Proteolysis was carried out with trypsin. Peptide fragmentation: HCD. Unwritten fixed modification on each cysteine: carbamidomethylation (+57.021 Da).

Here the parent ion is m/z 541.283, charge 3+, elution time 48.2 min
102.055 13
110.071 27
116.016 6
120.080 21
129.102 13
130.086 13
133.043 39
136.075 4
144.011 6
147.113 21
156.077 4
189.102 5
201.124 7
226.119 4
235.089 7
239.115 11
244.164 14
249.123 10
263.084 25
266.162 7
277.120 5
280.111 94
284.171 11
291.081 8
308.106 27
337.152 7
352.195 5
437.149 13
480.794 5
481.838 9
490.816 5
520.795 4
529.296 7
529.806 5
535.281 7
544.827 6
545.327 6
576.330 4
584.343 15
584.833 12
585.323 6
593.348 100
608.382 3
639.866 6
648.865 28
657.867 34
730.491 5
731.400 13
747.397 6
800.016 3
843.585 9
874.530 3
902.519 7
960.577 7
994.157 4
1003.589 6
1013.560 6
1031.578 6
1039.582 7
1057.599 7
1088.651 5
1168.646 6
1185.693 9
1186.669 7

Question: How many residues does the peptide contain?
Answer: It contains 12 residues.

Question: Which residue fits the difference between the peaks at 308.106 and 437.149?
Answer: The two peaks differ by 129.043; this matches glutamate (E), residue mass 129.043.

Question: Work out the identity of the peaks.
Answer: 147.113 y1 +K, 284.171 y2 +H, 960.577 y7, 480.794 y7^2+, 1088.651 y8 +Q, 544.827 y8^2+, 1185.693 y9 +P, 593.348 y9^2+, 657.867 y10^2+ +E, 731.400 y11^2+ +F, 308.106 b2 +CF, 437.149 b3 +E, 129.102 y1-H2O, 130.086 y1-NH3, 266.162 y2-H2O, 1168.646 y9-NH3, 584.833 y9-NH3^2+, 648.865 y10-H2O^2+, 133.043 a1, 280.111 a2, 535.281 p-H2O^3+, 226.119 int(PQ), 249.123 int(FE-CO), 277.120 int(FE), 102.055 immonium E, 110.071 immonium H, 120.080 immonium F, 545.327 y8^2+ 13C

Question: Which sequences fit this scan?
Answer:
- CFEPQLLRFFHK	secure

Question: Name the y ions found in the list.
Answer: y1, y2, y7, y8, y9, y10 and y11.